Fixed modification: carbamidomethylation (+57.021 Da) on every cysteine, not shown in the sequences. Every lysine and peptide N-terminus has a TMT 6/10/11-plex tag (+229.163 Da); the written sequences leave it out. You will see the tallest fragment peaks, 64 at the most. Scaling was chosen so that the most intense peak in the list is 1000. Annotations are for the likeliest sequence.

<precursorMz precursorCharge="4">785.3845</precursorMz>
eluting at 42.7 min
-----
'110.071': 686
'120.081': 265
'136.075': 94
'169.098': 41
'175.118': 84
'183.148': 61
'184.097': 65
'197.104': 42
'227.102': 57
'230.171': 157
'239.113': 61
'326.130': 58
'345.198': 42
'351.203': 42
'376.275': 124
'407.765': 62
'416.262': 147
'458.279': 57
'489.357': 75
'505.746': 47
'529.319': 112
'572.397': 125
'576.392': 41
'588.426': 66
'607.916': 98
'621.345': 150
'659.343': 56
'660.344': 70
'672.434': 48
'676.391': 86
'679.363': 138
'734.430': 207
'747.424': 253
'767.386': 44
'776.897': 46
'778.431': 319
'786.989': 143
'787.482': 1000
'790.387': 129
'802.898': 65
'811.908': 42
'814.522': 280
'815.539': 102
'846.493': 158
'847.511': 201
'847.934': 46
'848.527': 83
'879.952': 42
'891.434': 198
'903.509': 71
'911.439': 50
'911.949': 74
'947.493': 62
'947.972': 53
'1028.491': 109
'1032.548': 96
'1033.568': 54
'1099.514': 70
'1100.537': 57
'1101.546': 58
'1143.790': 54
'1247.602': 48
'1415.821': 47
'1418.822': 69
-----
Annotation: 175.118 [y1]; 416.262 [y3]; 659.343 [y5]; 790.387 [y6]; 891.434 [y7]; 1028.491 [y8]; 1099.514 [y9]; 345.198 [b1]; 458.279 [b2]; 621.345 [b3]; 734.430 [b4]; 847.511 [b5]; 660.344 [b9(2+)]; 911.439 [b15(2+)]; 505.746 [y8-18(2+)]; 110.071 [imm(H)]; 120.081 [imm(F)]; 136.075 [imm(Y)]; 230.171 [intact tag]
Rank 1: DLYILM(+15.99)SHTSGSAAEAFAHTMQDLQR
How sure: almost certain
Close rivals: nothing close
Monoisotopic mass: 3137.5113 Da; Matched intensity: 37%; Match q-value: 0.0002

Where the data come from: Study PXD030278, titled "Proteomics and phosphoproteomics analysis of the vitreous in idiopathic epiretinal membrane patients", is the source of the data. Species sampled: Homo sapiens. The digest was prepared with trypsin. Which instrument and fragmentation? Orbitrap Exploris 480 and HCD.